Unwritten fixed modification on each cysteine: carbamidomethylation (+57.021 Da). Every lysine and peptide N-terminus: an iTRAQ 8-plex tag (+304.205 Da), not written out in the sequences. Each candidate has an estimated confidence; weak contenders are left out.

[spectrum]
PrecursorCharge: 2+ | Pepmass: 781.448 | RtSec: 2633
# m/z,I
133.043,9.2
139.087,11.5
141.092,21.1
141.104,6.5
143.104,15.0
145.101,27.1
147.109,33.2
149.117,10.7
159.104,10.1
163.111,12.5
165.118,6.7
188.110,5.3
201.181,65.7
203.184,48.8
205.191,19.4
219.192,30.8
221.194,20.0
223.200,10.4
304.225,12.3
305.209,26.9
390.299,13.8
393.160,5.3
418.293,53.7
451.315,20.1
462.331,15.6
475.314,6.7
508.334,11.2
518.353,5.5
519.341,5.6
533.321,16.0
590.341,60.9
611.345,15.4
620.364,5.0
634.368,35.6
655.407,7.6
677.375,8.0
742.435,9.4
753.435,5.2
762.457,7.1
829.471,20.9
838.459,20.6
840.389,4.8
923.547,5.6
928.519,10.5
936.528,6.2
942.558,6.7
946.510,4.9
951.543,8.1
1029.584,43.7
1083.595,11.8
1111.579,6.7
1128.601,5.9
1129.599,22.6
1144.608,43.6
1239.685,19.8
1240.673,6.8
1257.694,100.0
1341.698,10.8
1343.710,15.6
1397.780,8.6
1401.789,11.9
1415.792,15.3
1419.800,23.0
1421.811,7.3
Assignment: ITDFGLCK (likely); or LTDFGLCK (unlikely)
The I/L forms fit the peaks equally well.
Identified fragments, assuming the first: imm C(cam) 133.043; cleaved tag 305.209; a1+ 390.299; b1+ 418.293; y1+ 451.315; b2+ 519.341; y2+ 611.345; b3+ 634.368; b5+ 838.459; a6+ 923.547; y5+ 928.519; b6+ 951.543; b7+ 1111.579; y7+ 1144.608

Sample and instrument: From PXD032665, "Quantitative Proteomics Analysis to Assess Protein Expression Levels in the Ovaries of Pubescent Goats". Derived from Capra hircus. Sample details: strain: Anhui white goat; material: ovary; itraq mix: prepubertal and pubertal ovaries. Proteins were proteolysed with trypsin. MS instrument: Q Exactive HF.